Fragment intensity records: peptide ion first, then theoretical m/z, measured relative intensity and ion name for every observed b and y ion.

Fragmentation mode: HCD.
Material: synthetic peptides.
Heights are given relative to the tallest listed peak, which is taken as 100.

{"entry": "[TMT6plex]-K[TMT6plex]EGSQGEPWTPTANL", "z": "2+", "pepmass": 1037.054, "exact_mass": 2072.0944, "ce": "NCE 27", "mass": [246.14, 317.18, 418.23, 515.28, 587.43, 587.83, 616.33, 636.35, 716.47, 729.39, 773.49, 779.92, 828.44, 860.52, 878.97, 899.46, 914.49, 971.51, 988.58, 1045.60, 1174.65, 1271.70, 1457.78, 1558.83], "i": [3.0, 5.0, 2.0, 100.0, 5.0, 16.0, 21.0, 8.0, 4.0, 23.0, 1.0, 72.0, 2.0, 2.0, 17.0, 21.0, 18.0, 18.0, 5.0, 3.0, 35.0, 1.0, 7.0, 11.0], "ion": ["y2", "y3", "y4", "y5", "b1", "b7^2", "y6", "b8^2", "b2", "b9^2", "b3", "b10^2", "b11^2", "b4", "b12^2", "y8", "b13^2", "b14^2", "b5", "b6", "b7", "b8", "b9", "b10"]}

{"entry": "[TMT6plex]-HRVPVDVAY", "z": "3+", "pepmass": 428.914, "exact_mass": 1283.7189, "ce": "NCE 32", "mass": [182.08, 253.12, 409.76, 467.28, 516.81, 552.33, 933.55], "i": [13.0, 1.0, 2.0, 100.0, 13.0, 7.0, 2.0], "ion": ["y1", "y2", "b5^2", "b6^2", "b7^2", "b8^2", "b6"]}

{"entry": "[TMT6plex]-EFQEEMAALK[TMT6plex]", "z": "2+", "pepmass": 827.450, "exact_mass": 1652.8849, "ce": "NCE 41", "mass": [359.21, 376.28, 489.36, 506.28, 560.40, 631.43, 634.34, 762.47, 763.38, 892.42, 1020.56, 1023.47, 1094.50, 1148.62, 1165.54, 1278.62, 1295.69], "i": [100.0, 66.0, 34.0, 40.0, 30.0, 24.0, 43.0, 15.0, 47.0, 77.0, 8.0, 44.0, 36.0, 3.0, 17.0, 4.0, 4.0], "ion": ["b1", "y1", "y2", "b2", "y3", "y4", "b3", "y5", "b4", "b5", "y7", "b6", "b7", "y8", "b8", "b9", "y9"]}